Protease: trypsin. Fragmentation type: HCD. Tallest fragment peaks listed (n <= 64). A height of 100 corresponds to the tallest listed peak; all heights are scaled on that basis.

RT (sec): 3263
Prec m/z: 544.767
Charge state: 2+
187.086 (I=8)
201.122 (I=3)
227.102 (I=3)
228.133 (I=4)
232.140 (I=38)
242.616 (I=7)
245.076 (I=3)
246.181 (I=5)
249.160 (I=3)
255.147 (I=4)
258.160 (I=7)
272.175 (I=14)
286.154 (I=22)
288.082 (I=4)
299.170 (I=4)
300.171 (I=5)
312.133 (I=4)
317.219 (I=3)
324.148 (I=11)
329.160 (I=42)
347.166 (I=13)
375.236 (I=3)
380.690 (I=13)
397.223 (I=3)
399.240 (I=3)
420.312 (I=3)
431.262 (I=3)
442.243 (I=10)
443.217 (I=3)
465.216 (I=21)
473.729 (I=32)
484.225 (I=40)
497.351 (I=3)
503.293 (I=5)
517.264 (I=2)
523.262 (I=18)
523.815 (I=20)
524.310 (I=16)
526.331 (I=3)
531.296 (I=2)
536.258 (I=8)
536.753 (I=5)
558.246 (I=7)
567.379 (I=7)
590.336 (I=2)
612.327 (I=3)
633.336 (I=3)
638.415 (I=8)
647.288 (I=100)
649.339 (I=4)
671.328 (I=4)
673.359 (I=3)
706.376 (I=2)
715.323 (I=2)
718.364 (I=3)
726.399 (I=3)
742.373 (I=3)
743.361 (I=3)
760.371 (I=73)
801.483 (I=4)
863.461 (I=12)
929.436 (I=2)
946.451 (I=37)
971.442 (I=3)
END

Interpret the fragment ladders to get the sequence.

Taking the precursor at m/z 544.767 with its charge of 2+, we get a neutral mass of 1087.519 Da.

y ladder (C-terminus first), start = water + proton (19.018):
y2 232.140: +213.122 = a gap consistent with G + R, or N + V
y3 347.166: +115.026 = D
y4 484.225: +137.059 = H
y5 647.288: +163.063 = Y
y6 760.371: +113.083 = L/I
y7 946.451: +186.080 = W
MH+ minus the last y ion: 142.08 = tentatively A + A

Stepping through the b ions from the N-terminus, beginning from a proton (1.007):
b 329.160: +328.153 = an unresolved gap
b 442.243: +113.083 = L/I

That gives <142.08>WLYHD<213.122>; these steps do not settle the rest. I and L are not distinguished.

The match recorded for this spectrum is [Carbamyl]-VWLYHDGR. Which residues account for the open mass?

[Carbamyl]-V accounts for the 142.08 gap (calc. 142.074).
GR accounts for the 213.122 gap (calc. 213.123).
Peptide mass: 1087.520 Da (calculated).

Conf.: 0.99
Annotation: y2 232.14, y3 347.17, y4 484.23, y4 2+ 242.62, y5 647.29, y5 2+ 324.15, y6 760.37, y6 2+ 380.69, y7 946.45, y7 2+ 473.73, b2 329.16, b3 442.24, y7-NH3 2+ 465.22, prec-NH3 2+ 536.26, int. WL-CO 272.18, int. WL 300.17